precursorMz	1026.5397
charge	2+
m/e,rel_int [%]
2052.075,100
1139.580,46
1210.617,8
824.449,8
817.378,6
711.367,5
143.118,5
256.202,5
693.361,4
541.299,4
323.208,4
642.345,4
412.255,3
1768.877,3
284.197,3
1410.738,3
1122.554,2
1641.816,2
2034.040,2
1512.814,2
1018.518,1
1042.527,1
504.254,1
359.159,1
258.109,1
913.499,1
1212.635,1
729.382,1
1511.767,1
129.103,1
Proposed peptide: [Carbamidomethyl]-IIQETSLAPPKPSENNTR [0.70]
Peak annotations: y(4) (504.25) | y(7) +PSE (817.38) | y(9) +PK (1042.53) | y(10) +P (1139.58) | y(11) +A (1210.62) | y(13) +SL (1410.74) | y(14) +T (1511.77) | y(16) +QE (1768.88) | b(2) +[Carbamidomethyl]-II (284.20) | b(3) +Q (412.26) | b(4) +E (541.30) | b(5) +T (642.35) | b(6) +S (729.38) | b(8) +LA (913.50) | y(10)-NH3 (1122.55) | b(6)-H2O (711.37) | b(7)-H2O (824.45) | a(1) (143.12) | a(2) (256.20) | precursor (2052.08) | int. QE (258.11) | int. PPK (323.21) | int. QET (359.16)

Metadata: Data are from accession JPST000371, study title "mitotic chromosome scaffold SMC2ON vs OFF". Biological source: Gallus gallus. The study compares the protein composition of mitotic chromosome scaffolds from chicken cells with the condensin subunit SMC2 switched on or off. It uses SILAC labelling so that both conditions are mixed and quantified within the same runs. The sample: material: mitotic chromosome scaffold; silac mix: SMC2 on versus SMC2 off. Digest: trypsin. Recorded on LTQ Orbitrap Velos.